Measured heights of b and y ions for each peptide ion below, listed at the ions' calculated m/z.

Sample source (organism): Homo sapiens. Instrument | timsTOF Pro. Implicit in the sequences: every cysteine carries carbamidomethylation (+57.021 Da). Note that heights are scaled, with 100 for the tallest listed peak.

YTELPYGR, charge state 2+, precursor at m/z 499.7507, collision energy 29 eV
265.118 36 b2
394.161 3 b3
395.204 54 y3
492.257 81 y4
507.245 15 b4
605.341 33 y5
734.383 100 y6
835.431 29 y7

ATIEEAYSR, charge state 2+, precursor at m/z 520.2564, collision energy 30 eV
425.214 29 y3
496.251 59 y4
615.298 47 b6
625.294 73 y5
754.337 100 y6
867.421 69 y7
968.468 27 y8

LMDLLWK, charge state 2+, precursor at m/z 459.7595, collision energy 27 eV
333.192 76 y2
360.159 63 b3
473.243 64 b4
559.360 23 y4
674.387 54 y5
805.428 100 y6

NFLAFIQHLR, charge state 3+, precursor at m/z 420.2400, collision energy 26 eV
288.203 68 y2
333.706 52 y5^2
407.240 44 y6^2
425.262 100 y3
442.759 76 y7^2
446.240 49 b4
553.320 70 y4
666.405 93 y5
813.473 54 y6
884.510 53 y7

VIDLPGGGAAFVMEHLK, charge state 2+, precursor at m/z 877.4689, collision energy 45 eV
328.187 44 b3
397.256 69 y3
441.271 37 b4
526.298 40 y4
538.324 36 b5
657.339 100 y5
709.388 56 b8
756.407 34 y6
851.462 26 b10
903.476 42 y7
974.513 41 y8
1045.550 42 y9
1097.599 17 b12
1102.571 32 y10
1159.593 35 y11
1216.614 43 y12
1313.667 40 y13